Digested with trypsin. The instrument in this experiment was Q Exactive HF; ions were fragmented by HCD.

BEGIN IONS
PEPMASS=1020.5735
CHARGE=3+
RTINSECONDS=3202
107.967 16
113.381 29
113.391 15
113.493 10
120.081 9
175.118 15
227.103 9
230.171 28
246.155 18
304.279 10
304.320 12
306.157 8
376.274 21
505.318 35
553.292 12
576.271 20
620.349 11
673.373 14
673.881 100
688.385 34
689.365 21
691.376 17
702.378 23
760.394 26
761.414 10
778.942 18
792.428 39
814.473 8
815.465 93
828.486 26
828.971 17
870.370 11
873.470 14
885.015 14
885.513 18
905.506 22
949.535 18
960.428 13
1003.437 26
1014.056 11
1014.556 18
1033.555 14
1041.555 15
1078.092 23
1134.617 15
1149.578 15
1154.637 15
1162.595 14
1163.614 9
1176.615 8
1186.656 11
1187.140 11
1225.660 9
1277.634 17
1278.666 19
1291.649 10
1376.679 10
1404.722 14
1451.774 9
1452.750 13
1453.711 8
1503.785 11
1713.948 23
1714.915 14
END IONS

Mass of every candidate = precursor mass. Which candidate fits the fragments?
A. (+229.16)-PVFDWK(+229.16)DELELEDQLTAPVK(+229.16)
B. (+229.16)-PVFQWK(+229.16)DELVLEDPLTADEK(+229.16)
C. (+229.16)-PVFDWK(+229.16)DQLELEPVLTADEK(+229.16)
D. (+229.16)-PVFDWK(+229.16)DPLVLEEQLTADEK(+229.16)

(+229.16)-PVFDWK(+229.16)DPLVLEEQLTADEK(+229.16), choice D. Compare the matched b and y ions: 5 for A, 8 for B, 12 for C and 22 for D.

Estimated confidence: very strong, 99%
Peak assignments:
y1	376.274
y2	505.318
y3	620.349
y4	691.376
y5	792.428
y6	905.506
y7	1033.555
y8	1162.595
y9	1291.649
y10	1404.722
y11	1503.785
y13	1713.948
y16++	1186.656
b4	688.385
b7++	673.881
b9++	778.942
b10++	828.486
b11++	885.015
b12++	949.535
b13++	1014.056
b14++	1078.092
b15++	1134.617
y4-H2O	673.373
parent-H2O+++	1014.556
imm. F	120.081
whole tag	230.171
b11++ isotope	885.513